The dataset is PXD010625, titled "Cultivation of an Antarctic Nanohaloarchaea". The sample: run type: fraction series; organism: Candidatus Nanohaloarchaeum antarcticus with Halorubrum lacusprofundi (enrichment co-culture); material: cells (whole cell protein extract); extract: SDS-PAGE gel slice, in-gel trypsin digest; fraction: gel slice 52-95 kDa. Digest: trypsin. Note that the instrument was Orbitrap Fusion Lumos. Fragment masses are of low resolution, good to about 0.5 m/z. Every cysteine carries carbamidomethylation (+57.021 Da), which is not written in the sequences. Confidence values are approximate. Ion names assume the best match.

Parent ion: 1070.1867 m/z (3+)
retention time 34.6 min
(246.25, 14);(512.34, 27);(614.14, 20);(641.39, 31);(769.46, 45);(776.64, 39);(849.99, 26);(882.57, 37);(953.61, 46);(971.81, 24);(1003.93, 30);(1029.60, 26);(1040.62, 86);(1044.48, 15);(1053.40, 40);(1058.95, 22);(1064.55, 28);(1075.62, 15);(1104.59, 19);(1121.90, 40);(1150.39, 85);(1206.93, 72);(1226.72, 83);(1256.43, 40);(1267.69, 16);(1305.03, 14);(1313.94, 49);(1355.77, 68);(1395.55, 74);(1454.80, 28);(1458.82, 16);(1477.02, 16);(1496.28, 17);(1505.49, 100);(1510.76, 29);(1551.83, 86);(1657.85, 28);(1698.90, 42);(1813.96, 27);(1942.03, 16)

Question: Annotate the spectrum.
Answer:
y25^2	1505.49
y9	1040.62
y13	1551.83
y19^2	1150.39
y10	1226.72
y23^2	1395.55
y20^2	1206.93
y11	1355.77
y22^2	1313.94
y8	953.61
y6	769.46
y14	1698.90
y17^2	1053.40
y18^2	1121.90
y21^2	1256.43
y13^2	776.64
y7	882.57
y5	641.39
y25^3	1003.93
b13	1510.76
precursor-H2O^3	1064.55
b14	1657.85
y12	1454.80
y4	512.34
y15	1813.96
y14^2	849.99
y16^2	971.81
y10^2	614.14
b10	1104.59
y25-H2O^2	1496.28
y24^2	1477.02
y16	1942.03
b11	1267.69
y17-H2O^2 or y17-NH3^2	1044.48
y22-H2O^2 or y22-NH3^2	1305.03
y2	246.25

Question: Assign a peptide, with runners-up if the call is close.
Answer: AQGYYDVLGHYKDFPVEWSALKEHEAR
Reliability: 99%
Other contenders: -

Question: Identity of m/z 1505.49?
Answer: The ion observed at m/z 1505.49 is y25^2. It represents the last 25 residues (GYYDVLGHYKDFPVEWSALKEHEAR), charge 2+.

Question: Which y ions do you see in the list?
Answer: y2, y4, y5, y6, y7, y8, y9, y10, y11, y12, y13, y14, y15, y16, y17, y18, y19, y20, y21, y22, y23, y24 and y25.